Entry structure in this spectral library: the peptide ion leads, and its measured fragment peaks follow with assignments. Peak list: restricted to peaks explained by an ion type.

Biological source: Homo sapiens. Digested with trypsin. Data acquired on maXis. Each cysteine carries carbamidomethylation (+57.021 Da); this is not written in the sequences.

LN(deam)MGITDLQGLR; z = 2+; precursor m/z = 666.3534
- 802.444 (100) = y7,
- 972.554 (90) = y9,
- 1331.696 (50) = prec,
- 701.403 (26) = y6,
- 586.366 (13) = y5,
- 1218.607 (12) = y11,
- 389.184 (12) = a4,
- 417.178 (7) = b4,
- 304.098 (7) = int(N(deam)MG),
- 360.159 (6) = b3,
- 399.172 (4) = b4-H2O,
- 954.538 (4) = y9-H2O
ID confidence: confident